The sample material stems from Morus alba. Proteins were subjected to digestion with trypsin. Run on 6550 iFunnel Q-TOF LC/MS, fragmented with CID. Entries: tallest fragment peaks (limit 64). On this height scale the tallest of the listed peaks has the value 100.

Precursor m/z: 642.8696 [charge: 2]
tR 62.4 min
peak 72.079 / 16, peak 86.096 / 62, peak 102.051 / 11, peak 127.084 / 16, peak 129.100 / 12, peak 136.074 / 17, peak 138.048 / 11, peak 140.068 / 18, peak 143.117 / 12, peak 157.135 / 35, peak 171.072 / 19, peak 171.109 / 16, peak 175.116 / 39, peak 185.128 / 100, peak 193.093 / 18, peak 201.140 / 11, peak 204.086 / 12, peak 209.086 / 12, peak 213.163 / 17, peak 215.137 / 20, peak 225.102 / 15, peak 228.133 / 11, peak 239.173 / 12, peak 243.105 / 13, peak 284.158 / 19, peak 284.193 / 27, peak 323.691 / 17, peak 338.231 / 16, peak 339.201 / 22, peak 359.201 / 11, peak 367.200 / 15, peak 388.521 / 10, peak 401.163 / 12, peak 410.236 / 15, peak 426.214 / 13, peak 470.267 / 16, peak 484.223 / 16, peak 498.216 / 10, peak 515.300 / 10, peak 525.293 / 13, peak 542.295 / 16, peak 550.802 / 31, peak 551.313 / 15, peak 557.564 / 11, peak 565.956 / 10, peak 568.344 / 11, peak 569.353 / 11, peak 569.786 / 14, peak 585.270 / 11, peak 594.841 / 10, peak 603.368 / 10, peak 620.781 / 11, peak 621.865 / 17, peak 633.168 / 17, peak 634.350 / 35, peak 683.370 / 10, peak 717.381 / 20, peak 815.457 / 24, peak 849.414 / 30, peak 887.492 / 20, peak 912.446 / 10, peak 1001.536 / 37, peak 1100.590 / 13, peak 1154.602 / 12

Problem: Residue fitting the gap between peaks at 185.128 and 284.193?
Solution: The match is valine (V): gap 99.065, residue mass 99.068.

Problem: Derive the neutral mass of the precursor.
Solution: A neutral mass of 1283.725 Da follows from (m/z − 1.00728) × 2.

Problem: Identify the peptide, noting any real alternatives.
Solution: {"IAVNGLDLNTVR": "99%"}

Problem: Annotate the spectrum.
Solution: immonium V 72.08; immonium L/I 86.10; a2 157.14; y1 175.12; b2 185.13; int(LN) 228.13; b3 284.19; y6++ 359.20; y10-NH3++ 542.30; y10++ 550.80; b6-NH3 551.31; b6 568.34; precursor-NH3++ 634.35; b7 683.37; y6 717.38; y8 887.49; y9 1001.54; y10 1100.59; y11-NH3 1154.60

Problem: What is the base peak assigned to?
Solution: The ion b2 gives the peak at m/z 185.128; it corresponds to the first 2 residues (IA), charge 1+.

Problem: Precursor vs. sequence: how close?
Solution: By calculation the m/z is 642.8672, which means an error of +3.8 ppm.